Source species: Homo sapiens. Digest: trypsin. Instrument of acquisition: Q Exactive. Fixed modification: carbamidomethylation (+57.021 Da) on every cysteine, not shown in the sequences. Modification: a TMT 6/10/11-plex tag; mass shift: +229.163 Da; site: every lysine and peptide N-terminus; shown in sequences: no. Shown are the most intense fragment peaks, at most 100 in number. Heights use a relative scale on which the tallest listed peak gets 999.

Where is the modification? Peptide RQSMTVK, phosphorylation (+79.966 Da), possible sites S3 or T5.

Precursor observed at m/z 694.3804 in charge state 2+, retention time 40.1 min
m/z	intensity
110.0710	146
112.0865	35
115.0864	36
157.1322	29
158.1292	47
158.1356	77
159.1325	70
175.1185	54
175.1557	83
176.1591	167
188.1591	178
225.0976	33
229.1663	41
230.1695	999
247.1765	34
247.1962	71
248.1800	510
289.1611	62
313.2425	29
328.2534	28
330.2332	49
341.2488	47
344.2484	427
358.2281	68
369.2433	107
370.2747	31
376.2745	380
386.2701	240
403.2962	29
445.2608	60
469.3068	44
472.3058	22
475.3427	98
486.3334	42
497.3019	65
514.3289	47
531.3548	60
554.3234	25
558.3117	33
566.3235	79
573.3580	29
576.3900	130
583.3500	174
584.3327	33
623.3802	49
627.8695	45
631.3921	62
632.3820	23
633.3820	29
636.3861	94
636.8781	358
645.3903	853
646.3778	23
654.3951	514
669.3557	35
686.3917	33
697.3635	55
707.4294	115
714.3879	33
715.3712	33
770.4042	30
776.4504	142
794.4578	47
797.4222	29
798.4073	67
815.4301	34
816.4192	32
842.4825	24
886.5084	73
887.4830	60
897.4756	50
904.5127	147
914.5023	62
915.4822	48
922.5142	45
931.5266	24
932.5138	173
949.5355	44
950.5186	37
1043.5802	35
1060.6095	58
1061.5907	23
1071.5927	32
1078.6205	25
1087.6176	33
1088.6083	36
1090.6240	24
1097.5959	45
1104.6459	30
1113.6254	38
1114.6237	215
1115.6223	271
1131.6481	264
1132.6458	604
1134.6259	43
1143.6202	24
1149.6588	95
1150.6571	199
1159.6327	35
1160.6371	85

The modification must be on S3, not on T5, to fit y3 at 576.3900 and y4 at 707.4294. The peptide is RQS[Phospho]MTVK; the site is S3.

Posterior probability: 0.98
Annotated peaks: 112.0865 (imm. R-NH3); 230.1695 (tag ion); 376.2745 (y1); 386.2701 (b1); 475.3427 (y2); 486.3334 (a2); 497.3019 (b2-NH3); 514.3289 (b2); 576.3900 (y3); 583.3500 (b3-H3PO4); 645.3903 (precursor-H3PO4++); 707.4294 (y4); 714.3879 (b4-H3PO4); 776.4504 (y5-H3PO4); 815.4301 (b5-H3PO4); 904.5127 (y6-H3PO4); 914.5023 (b6-H3PO4)